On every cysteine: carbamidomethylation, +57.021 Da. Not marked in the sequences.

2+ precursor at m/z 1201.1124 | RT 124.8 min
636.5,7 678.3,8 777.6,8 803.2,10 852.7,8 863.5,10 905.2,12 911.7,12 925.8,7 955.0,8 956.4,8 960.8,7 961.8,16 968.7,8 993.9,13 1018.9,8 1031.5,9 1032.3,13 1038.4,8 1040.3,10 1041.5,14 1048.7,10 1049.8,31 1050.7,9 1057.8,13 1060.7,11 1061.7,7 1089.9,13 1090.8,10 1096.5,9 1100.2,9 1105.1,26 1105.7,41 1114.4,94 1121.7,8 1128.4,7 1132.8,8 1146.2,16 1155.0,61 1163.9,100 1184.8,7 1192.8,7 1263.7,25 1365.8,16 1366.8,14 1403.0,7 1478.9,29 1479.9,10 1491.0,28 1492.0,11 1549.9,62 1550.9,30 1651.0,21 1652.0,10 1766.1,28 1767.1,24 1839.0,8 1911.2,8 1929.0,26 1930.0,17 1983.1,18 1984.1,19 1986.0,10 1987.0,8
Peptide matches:
- FSAIGSGYQGGLARIATDYGLQVG (almost certain, 99%)
Molecular formula: C107H165N29O34
Cleavages seen: 15 of 23
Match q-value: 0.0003
Protein match: General stress protein 16U (yceD, P80875)
Species: Bacillus subtilis
Precursor neutral mass: 2400.210 Da
Order not fixed by the main ion series: F1-A3, G5-S6, G7-Q9, G11-L12, A13-R14, L21-Q22
Matched peaks:
636.5,7 [y6] 678.3,8 [?] 777.6,8 [?] 803.2,10 [?] 852.7,8 [y8] 863.5,10 [?] 905.2,12 [?] 911.7,12 [?] 925.8,7 [?] 955.0,8 [?] 956.4,8 [?] 960.8,7 [?] 961.8,16 [?] 968.7,8 [b10] 993.9,13 [?] 1018.9,8 [?] 1031.5,9 [?] 1032.3,13 [?] 1038.4,8 [?] 1040.3,10 [?] 1041.5,14 [?] 1048.7,10 [y21++] 1049.8,31 [?] 1050.7,9 [?] 1057.8,13 [?] 1060.7,11 [?] 1061.7,7 [?] 1089.9,13 [?] 1090.8,10 [?] 1096.5,9 [?] 1100.2,9 [?] 1105.1,26 [?] 1105.7,41 [?] 1114.4,94 [b22++] 1121.7,8 [b12-NH3] 1128.4,7 [?] 1132.8,8 [?] 1146.2,16 [?] 1155.0,61 [?] 1163.9,100 [b23++] 1184.8,7 [?] 1192.8,7 [?] 1263.7,25 [y12] 1365.8,16 [b14] 1366.8,14 [b14 iso1] 1403.0,7 [?] 1478.9,29 [b15] 1479.9,10 [b15 iso1] 1491.0,28 [y15] 1492.0,11 [y15 iso1] 1549.9,62 [b16] 1550.9,30 [b16 iso1] 1651.0,21 [b17] 1652.0,10 [b17 iso1] 1766.1,28 [b18] 1767.1,24 [b18 iso1] 1839.0,8 [y18] 1911.2,8 [b19-H2O] 1929.0,26 [b19] 1930.0,17 [b19 iso1] 1983.1,18 [y20] 1984.1,19 [y20 iso1] 1986.0,10 [b20] 1987.0,8 [b20 iso1]

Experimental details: Sample: Bacillus subtilis subsp. subtilis str. 168. Sample conditions: strain: 168 trp+; material: cells; extract: Lys-C digest; method: LTQ Orbitrap Elite, CID. Fragmented using CID. Fragment masses are of low resolution, good to about 0.5 m/z.